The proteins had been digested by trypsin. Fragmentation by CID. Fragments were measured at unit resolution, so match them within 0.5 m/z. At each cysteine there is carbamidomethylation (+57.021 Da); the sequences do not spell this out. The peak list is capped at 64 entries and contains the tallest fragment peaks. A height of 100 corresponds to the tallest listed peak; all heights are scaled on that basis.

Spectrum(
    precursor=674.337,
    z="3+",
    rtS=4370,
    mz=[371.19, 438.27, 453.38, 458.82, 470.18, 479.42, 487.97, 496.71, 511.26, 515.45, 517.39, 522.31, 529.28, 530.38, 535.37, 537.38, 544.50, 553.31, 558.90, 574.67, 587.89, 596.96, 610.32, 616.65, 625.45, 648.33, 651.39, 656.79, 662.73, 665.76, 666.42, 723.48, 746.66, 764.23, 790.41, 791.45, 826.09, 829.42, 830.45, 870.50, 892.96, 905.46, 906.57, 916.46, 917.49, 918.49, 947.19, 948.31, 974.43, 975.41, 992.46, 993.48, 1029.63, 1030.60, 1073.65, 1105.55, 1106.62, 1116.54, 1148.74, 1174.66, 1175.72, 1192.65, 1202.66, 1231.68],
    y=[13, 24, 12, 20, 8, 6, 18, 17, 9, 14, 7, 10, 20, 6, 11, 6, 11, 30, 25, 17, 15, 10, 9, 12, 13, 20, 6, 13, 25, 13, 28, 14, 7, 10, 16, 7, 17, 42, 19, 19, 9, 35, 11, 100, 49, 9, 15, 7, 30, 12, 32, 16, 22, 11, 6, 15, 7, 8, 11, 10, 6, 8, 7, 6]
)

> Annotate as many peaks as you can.
438.27 (y3), 553.31 (y4), 666.42 (y5), 829.42 (y6), 916.46 (y7), 458.82 (y7²⁺), 1029.63 (y8), 515.45 (y8²⁺), 1116.54 (y9), 558.90 (y9²⁺), 1231.68 (y10), 826.09 (y14²⁺), 371.19 (b3), 529.28 (b5), 790.41 (b7), 905.46 (b8), 453.38 (b8²⁺), 992.46 (b9), 496.71 (b9²⁺), 1105.55 (b10), 1192.65 (b11), 596.96 (b11²⁺), 511.26 (b5-H2O), 974.43 (b9-H2O), 487.97 (b9-H2O²⁺), 587.89 (b11-H2O²⁺), 648.33 (a6 or y5-H2O), 530.38 (b5 iso1), 791.45 (b7 iso1), 830.45 (y6 iso1), 906.57 (b8 iso1), 917.49 (y7 iso1), 975.41 (b9-H2O iso1), 993.48 (b9 iso1), 1030.60 (y8 iso1), 1106.62 (b10 iso1)

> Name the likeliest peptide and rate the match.
1. RVDGTFNDSLSYLDYKK (99%)

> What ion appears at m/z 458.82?
The annotation at m/z 458.82 is y7²⁺, which stands for the last 7 residues (SYLDYKK), charge 2+.